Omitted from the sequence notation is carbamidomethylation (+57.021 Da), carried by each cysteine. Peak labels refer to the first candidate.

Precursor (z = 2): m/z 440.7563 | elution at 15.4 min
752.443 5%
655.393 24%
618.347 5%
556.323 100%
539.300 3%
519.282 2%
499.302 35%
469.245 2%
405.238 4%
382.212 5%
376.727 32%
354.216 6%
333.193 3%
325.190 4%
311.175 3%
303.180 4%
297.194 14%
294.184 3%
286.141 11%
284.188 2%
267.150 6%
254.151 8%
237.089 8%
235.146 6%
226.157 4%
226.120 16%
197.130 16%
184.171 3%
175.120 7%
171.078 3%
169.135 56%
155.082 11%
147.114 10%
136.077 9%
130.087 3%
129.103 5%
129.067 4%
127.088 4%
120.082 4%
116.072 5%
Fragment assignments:
ion	m/z
y1	175.120
y3	303.180
y5	499.302
y6	556.323
y7	655.393
y8	752.443
y8++	376.727
y9++	405.238
b2	129.067
b3	226.120
b4	325.190
b5	382.212
y6-NH3	539.300
a4	297.194
a5	354.216
int(GP-CO)	127.088
int(GP)	155.082
int(PV-CO)	169.135
int(PV)	197.130
int(GPV)	254.151
int(GPVG)	311.175
Peptide call: AGPVGPVGAR
ID confidence: 99%
Modifications: none
Chemical formula: C38H65N13O11
Calculated mass: 879.4926 Da
Explained intensity: 79%
Cleavages seen: 7 of 9
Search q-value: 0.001
Source protein: Collagen alpha-1(I) chain (COL1A1, P02452)
Location: 1075-1084

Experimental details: Biological source: Homo sapiens. Recorded for this sample: material: explant culture medium; clinical group: normal (Collins grade 0-1); treatment: mechanical injury + TNF-alpha/IL-6/sIL-6R; dose: 60% strain impact; 25 ng/mL TNF-alpha + 50 ng/mL IL-6 + 250 ng/mL sIL-6R; time: pooled medium days 3-21; medium: low-glucose phenol red-free DMEM. Digest: trypsin. For these measurements the instrument was Q Exactive HF-X and fragmentation was done by HCD.